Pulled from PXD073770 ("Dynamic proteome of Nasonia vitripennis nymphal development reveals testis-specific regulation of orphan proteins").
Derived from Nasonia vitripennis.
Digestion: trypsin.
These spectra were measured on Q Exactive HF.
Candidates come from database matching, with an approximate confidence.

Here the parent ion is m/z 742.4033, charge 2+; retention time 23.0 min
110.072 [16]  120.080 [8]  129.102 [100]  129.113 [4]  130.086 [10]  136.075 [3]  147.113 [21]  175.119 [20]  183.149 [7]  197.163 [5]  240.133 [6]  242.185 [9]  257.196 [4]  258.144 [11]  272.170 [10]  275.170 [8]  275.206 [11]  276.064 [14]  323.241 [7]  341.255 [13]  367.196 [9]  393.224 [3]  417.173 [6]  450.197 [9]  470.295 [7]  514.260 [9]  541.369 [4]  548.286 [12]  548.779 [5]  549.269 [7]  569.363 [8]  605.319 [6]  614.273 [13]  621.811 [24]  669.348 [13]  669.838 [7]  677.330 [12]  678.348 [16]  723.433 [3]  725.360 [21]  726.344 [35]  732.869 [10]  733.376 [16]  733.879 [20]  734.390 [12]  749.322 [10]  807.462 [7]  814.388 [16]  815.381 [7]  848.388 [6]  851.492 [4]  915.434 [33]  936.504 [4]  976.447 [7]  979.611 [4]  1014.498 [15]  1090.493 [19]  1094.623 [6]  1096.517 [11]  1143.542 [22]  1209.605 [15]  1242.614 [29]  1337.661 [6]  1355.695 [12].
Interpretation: KLVEVTHEC(cam)LQK
Estimated probability: 0.99
Chemical formula: C64H110N18O20S; Explained intensity: 59%; Bonds covered: 11 of 11; Protein: Methionine aminopeptidase (100122741, A0A7M7LRJ1); Protein positions: 236-247; Protein's organism: Nasonia vitripennis; Precursor neutral mass: 1482.792 Da; Order taken from the database: none
Assignments:
110.072: H immonium
129.102: y1-H2O+
130.086: y1-NH3+
147.113: y1+
242.185: b2+
258.144: y2-NH3+
275.170: y2+
323.241: b3-H2O+
341.255: b3+
470.295: b4+
541.369: a5+
548.286: y4+
548.779: b9++
569.363: b5+
605.319: b10++
621.811: y10++
669.348: b11++
669.838: y11-NH3++
677.330: y5+
678.348: y11++
733.879: parent-NH3++
807.462: b7+
814.388: y6+
915.434: y7+
936.504: b8+
1014.498: y8+
1143.542: y9+
1242.614: y10+
1337.661: b11+
1355.695: y11+